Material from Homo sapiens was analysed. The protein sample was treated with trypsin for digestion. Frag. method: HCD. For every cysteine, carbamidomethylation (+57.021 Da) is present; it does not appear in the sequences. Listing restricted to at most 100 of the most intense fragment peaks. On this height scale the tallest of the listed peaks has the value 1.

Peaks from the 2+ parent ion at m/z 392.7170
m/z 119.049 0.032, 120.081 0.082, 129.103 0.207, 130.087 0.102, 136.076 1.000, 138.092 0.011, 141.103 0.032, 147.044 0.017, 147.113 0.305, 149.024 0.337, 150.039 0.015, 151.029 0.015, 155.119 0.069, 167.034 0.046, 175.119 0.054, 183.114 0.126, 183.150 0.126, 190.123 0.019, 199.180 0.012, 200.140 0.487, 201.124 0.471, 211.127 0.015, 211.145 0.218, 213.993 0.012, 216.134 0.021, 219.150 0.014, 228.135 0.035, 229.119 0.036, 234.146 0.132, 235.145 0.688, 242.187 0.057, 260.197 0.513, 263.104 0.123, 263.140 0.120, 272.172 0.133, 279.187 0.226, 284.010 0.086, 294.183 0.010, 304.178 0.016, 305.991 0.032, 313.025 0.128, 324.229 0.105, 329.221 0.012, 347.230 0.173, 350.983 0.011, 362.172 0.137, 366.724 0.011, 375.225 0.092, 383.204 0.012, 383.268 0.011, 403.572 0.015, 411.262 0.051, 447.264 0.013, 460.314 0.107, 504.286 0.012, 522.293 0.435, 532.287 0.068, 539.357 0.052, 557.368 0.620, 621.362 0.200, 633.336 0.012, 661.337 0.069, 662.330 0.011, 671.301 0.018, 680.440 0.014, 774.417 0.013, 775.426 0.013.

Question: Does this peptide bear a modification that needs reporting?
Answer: No, none.

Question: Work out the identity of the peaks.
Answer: Y immonium at 136.076, a2 at 235.145, y2 at 260.197, internal DI-CO at 201.124, y4 at 522.293, y1 at 147.113, y1-H2O at 129.103, y5 at 621.362, internal VFD at 362.172, internal FD at 263.104, b2 at 263.140, y1-NH3 at 130.087, y3 at 375.225, F immonium at 120.081, y2-H2O at 242.187, internal DI at 229.119, y4-H2O at 504.286

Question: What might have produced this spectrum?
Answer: YVFDIK
Confidence: high

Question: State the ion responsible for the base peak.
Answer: Ion Y immonium is the peak at m/z 136.076: the immonium ion of tyrosine.

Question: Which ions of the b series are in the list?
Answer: b2.

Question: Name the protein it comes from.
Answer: E3 ubiquitin-protein ligase MYLIP (MYLIP, Q8WY64), residues 311 to 316.

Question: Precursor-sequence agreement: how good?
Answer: Expected m/z 392.7156; deviation +3.5 ppm.